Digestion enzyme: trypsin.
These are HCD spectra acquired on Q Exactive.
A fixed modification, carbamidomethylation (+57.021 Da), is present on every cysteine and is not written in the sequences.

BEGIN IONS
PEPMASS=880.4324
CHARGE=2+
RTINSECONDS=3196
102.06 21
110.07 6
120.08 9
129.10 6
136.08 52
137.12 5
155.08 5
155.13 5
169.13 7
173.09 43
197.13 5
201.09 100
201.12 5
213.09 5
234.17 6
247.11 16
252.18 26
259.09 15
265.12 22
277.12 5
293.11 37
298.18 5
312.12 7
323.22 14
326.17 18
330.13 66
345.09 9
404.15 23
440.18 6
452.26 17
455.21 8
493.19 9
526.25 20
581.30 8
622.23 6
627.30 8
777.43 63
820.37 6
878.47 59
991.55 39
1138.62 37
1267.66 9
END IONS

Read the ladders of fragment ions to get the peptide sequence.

Given a precursor m/z of 880.4324 and a charge of 2+, the neutral mass equals 1758.850 Da.

y-ion ladder, read starting at the C-terminus, from H2O plus a proton (19.018):
y1 155.13: +136.11 = K(+8.01)
y2 252.18: +97.05 = P
y3 323.22: +71.04 = A
y4 452.26: +129.04 = E
y5 581.30: +129.04 = E
y7 777.43: +196.13 = perhaps P + V (order unknown)
y8 878.47: +101.04 = T
y9 991.55: +113.08 = L/I
y10 1138.62: +147.07 = F
y11 1267.66: +129.04 = E
The whole peptide (MH+) lies 492.20 above the last y ion, matching a gap of unknown composition

We read the b series from the N-terminus, starting from a proton (1.007):
b2 201.09: +200.08 = perhaps A + E (order unknown)
b3 330.13: +129.04 = E
b4 493.19: +163.06 = Y
b5 622.23: +129.04 = E

These steps get as far as [200.08]EYEFLT[196.13]EEAPK(+8.01), leaving the gaps open. L stands for leucine or isoleucine, which have the same mass.

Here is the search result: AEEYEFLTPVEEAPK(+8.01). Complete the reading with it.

200.08 = AE (calculated 200.080)
196.13 = PV (calculated 196.121)
The whole peptide comes to 1758.844 Da, against 1758.850 measured.

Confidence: near certain, 99%
Peak identities: Imm-E 102.06 | Imm-F 120.08 | Imm-Y 136.08 | y1-H2O 137.12 | y1 155.13 | PV-CO internal 169.13 | a2 173.09 | PV internal 197.13 | b2 201.09 | y2-H2O 234.17 | y2 252.18 | EE internal 259.09 | EY-CO internal 265.12 | EF internal 277.12 | EY internal 293.11 | TPV internal 298.18 | b3-H2O 312.12 | y3 323.22 | PVE internal 326.17 | b3 330.13 | YEF internal 440.18 | y4 452.26 | PVEE internal 455.21 | b4 493.19 | PVEEA internal 526.25 | y5 581.30 | b5 622.23 | y7 777.43 | y8 878.47 | y9 991.55 | y10 1138.62 | y11 1267.66